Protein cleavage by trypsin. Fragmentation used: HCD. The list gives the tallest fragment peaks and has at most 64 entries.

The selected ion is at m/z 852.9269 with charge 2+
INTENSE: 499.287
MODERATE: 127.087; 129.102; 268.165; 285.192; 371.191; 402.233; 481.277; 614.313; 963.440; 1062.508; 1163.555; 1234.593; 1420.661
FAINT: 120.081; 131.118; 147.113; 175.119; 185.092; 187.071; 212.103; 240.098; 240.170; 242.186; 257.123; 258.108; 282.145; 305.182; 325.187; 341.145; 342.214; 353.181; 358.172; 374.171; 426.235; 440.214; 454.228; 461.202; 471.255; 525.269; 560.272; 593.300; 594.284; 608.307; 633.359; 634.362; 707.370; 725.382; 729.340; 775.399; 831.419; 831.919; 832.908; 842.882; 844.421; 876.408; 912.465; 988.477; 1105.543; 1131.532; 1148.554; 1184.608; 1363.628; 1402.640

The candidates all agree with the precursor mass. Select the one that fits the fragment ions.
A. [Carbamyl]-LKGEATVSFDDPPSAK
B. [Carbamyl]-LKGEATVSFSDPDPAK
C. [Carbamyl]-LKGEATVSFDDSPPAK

A fits best.

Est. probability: 0.90
Other contenders: LK[Carbamyl]GEATVSFDDPPSAK, probability 0.05
Peak assignments for the first candidate: F immonium 120.081, a1+ 129.102, y1+ 147.113, internal-PS 185.092, internal-GE 187.071, internal-GEA-H2O 240.098, internal-GEA 258.108, b2-NH3+ 268.165, internal-PPS 282.145, b2+ 285.192, y3+ 305.182, b3-NH3+ 325.187, b3+ 342.214, internal-PPSA 353.181, y4+ 402.233, b4-NH3+ 454.228, b4+ 471.255, y5-H2O+ 481.277, y5+ 499.287, b5-NH3+ 525.269, y6+ 614.313, b7-NH3+ 725.382, y7+ 729.340, y8+ 876.408, y9+ 963.440, y10+ 1062.508, y11+ 1163.555, y12+ 1234.593, y13+ 1363.628, y14-H2O+ 1402.640, y14+ 1420.661